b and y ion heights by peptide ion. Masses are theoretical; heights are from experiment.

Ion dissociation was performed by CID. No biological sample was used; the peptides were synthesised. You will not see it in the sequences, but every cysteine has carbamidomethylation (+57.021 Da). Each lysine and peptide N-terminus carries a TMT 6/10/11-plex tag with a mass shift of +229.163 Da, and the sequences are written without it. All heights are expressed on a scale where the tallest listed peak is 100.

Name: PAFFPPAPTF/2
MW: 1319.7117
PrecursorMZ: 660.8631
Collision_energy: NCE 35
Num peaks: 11
267.1339 2 y2
364.1867 51 y3
398.2601 2 b2
532.2766 4 y5
545.3285 10 b3
629.3293 100 y6
692.3969 83 b4
776.3978 7 y7
789.4497 4 b5
923.4662 1 y8
957.5396 94 b7

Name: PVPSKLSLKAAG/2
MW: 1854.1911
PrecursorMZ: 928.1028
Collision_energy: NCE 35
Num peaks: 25
327.2230 2 b1
426.2914 41 b2
540.8627 2 b6 2+
575.3714 13 y4
584.3787 4 b7 2+
610.3762 3 b4
623.4184 2 y8 2+
640.9208 7 b8 2+
666.9344 2 y9 2+
688.4555 9 y5
715.4608 41 y10 2+
764.9950 2 y11 2+
775.4875 19 y6
819.5497 83 b9 2+
855.0682 72 b10 2+
888.5716 14 y7
890.5868 96 b11 2+
967.6341 10 b5
1080.7181 12 b6
1167.7501 7 b7
1245.8295 5 y8
1280.8342 10 b8
1332.8615 5 y9
1429.9143 100 y10
1528.9827 5 y11

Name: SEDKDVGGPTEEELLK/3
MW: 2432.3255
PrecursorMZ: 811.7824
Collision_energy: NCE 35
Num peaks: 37
317.2022 2 b1
376.2757 21 y1
446.2448 5 b2
459.7685 3 b4 2+
489.3598 22 y2
517.2819 100 b5 2+
561.2718 36 b3
566.8162 12 b6 2+
594.3397 2 y8 2+
595.3269 12 b7 2+
602.4438 21 y3
623.8376 20 b8 2+
672.3640 5 b9 2+
700.8953 4 y11 2+
722.8878 10 b10 2+
731.4865 17 y4
787.4091 22 b11 2+
851.9304 17 b12 2+
860.5291 19 y5
916.4517 28 b13 2+
918.5297 2 b4
937.0378 29 y13 2+
972.9938 18 b14 2+
989.5717 7 y6
994.5513 4 y14 2+
1029.5358 10 b15 2+
1033.5566 9 b5
1059.0725 4 y15 2+
1090.6193 3 y7
1132.6250 5 b6
1187.6721 7 y8
1189.6465 5 b7
1244.6936 6 y9
1246.6680 6 b8
1301.7150 10 y10
1400.7834 20 y11
1515.8104 2 y12

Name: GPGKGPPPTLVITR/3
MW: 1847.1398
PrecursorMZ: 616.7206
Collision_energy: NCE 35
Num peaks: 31
175.1190 2 y1
276.1666 3 y2
287.1917 11 b1
389.2507 3 y3
399.7655 18 b4 2+
400.2554 8 y7 2+
428.2763 43 b5 2+
441.2659 3 b3
448.7818 7 y8 2+
476.8026 17 b6 2+
488.3191 4 y4
497.3082 4 y9 2+
525.3290 2 b7 2+
573.8554 2 b8 2+
601.4032 7 y5
624.3793 24 b9 2+
680.9213 78 b10 2+
702.4509 6 y6
704.4479 5 y11 2+
730.4555 100 b11 2+
732.9586 5 y12 2+
781.4850 86 y13 2+
786.9975 30 b12 2+
798.5238 4 b4
799.5036 13 y7
837.5214 21 b13 2+
855.5453 7 b5
896.5564 19 y8
993.6091 16 y9
1050.6306 17 y10
1407.8885 1 y11

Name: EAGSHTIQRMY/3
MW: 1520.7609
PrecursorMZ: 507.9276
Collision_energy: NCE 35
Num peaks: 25
182.0812 12 y1
313.1216 3 y2
355.6863 2 y5 2+
356.1848 64 b5 2+
359.2128 12 b1
406.2102 7 y6 2+
406.7086 100 b6 2+
430.2499 8 b2
463.2507 21 b7 2+
469.2228 12 y3
474.7396 22 y7 2+
487.2714 25 b3
518.2557 4 y8 2+
527.2800 7 b8 2+
546.7664 4 y9 2+
574.3034 54 b4
582.2849 14 y10 2+
597.2814 75 y4
605.3305 10 b9 2+
670.8508 30 b10 2+
710.3654 71 y5
711.3623 34 b5
811.4131 68 y6
812.4100 26 b6
948.4720 1 y7

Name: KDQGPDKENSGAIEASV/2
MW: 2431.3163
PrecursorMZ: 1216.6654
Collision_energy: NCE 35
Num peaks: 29
587.4281 10 b1
702.4550 67 b2
793.4613 14 b8 2+
801.9122 4 y14 2+
830.5136 8 b3
847.4156 1 y9
850.4827 13 b9 2+
865.9415 1 y15 2+
887.5351 9 b4
893.9988 10 b10 2+
922.5095 9 b11 2+
923.4550 7 y16 2+
958.0281 29 b12 2+
976.4582 1 y10
984.5878 2 b5
1014.5701 44 b13 2+
1079.0914 100 b14 2+
1099.6147 98 b6
1114.6100 49 b15 2+
1158.1260 25 b16 2+
1333.7161 59 y11
1448.7430 1 y12
1456.8727 4 b7
1545.7958 4 y13
1585.9153 7 b8
1602.8173 6 y14
1699.9583 2 b9
1730.8759 7 y15
1845.9027 5 y16